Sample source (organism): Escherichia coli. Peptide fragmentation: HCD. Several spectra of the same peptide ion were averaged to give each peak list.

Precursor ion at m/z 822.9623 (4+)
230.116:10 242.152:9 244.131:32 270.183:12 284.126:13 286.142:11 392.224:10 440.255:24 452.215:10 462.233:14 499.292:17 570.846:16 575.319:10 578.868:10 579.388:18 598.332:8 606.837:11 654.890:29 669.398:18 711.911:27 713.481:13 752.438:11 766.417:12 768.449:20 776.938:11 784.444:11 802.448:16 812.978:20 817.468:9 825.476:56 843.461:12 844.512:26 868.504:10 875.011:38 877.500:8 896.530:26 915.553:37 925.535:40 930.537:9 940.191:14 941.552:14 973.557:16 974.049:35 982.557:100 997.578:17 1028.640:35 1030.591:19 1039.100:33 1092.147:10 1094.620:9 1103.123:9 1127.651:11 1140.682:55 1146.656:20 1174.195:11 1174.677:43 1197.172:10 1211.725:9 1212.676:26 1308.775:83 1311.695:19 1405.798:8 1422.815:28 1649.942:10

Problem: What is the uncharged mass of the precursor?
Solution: That works out to 3287.820 Da: (m/z − 1.00728) × 4.

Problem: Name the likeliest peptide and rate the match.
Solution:
* IAKQEVNITSQINTVNLNPAPIKNLITGER 99%

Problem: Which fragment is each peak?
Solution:
int. QI: 242.152
b7++: 392.224
b8-NH3++: 440.255
y4: 462.233
b9++: 499.292
y10++: 570.846
y5: 575.319
b11++: 606.837
y12++: 654.890
b6: 669.398
y13++: 711.911
b7-NH3: 766.417
y14++: 768.449
y28++++: 776.938
y7-H2O: 784.444
y7: 802.448
y15++: 825.476
y16++: 875.011
b8: 896.530
y17++: 925.535
y8: 930.537
y18-H2O++: 973.557
y18-NH3++: 974.049
y18++: 982.557
b9: 997.578
y19++: 1039.100
y20-NH3++: 1094.620
y20++: 1103.123
y10: 1140.682
y21++: 1146.656
y22++: 1197.172
y11: 1211.725
b11: 1212.676
y12: 1308.775
y13-NH3: 1405.798
y13: 1422.815
y15: 1649.942